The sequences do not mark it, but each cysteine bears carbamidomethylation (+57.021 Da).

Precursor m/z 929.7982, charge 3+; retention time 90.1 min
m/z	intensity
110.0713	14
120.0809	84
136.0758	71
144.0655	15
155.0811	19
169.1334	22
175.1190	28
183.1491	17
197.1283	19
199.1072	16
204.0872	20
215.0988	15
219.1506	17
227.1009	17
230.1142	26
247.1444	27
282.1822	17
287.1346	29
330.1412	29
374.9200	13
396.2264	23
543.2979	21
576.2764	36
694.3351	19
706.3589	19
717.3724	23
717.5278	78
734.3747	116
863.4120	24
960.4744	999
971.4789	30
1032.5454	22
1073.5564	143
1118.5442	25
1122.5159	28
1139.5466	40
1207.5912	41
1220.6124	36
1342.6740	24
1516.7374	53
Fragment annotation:
120.0809,imm(F)
136.0758,imm(Y)
155.0811,int PG
175.1190,y1
199.1072,int PE-CO
219.1506,a2
227.1009,int PE
247.1444,b2
287.1346,int TAN
330.1412,int SNQ
576.2764,b5
734.3747,y7
863.4120,y8
960.4744,y9
971.4789,b9
1073.5564,y10
1118.5442,b10
1220.6124,y11
Rank 1: VFSNQPGIQFYTANFLPESNSTGIR
Confidence: 90%
Modifications: none
Monoisotopic mass: 2786.3664 Da
Precursor error: +2.3 ppm
Share of listed intensity explained: 76%
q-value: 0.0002
Source protein: Aldose 1-epimerase (552086, A0A7M7SS48)
Position in protein: 337-361
Organism: Apis mellifera
Order taken from the database: V1-F2, S3-Q5, P6-Q9, Y11-N14, S19-I24

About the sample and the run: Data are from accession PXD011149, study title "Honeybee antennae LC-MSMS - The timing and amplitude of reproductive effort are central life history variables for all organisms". Sample species: Apis mellifera. Peptides were produced with trypsin as the protease. Analysis was carried out on Q Exactive.